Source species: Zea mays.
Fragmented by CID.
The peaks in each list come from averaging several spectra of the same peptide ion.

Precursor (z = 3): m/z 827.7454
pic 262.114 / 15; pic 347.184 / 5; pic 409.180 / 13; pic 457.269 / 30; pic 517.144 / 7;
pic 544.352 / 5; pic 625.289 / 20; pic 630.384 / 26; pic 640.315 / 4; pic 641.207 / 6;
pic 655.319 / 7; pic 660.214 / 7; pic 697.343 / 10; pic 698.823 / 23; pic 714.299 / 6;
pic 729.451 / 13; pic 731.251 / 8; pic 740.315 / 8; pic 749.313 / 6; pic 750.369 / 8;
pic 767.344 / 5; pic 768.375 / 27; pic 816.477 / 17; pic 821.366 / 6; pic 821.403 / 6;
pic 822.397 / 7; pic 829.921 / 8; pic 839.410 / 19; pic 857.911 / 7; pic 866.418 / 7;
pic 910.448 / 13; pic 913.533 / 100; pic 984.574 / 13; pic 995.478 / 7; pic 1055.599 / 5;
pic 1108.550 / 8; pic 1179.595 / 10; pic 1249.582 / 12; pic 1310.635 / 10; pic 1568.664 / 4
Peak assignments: 630.384: y6, 729.451: y7, 816.477: y8, 913.533: y9, 457.269: y9²⁺, 984.574: y10, 1055.599: y11, 697.343: b7, 768.375: b8, 839.410: b9, 910.448: b10, 1568.664: b18, 750.369: b8-H2O, 821.403: b9-H2O, 822.397: b9-NH3
Leading candidate: AEQTGPLAAAGGGDDDAAPSVSLAALR
Match probability: 90%
Mods: none
Molecular formula: C103H169N31O40
Calculated mass: 2480.2143 Da
Share of listed intensity explained: 58%
Bond coverage: 10 of 26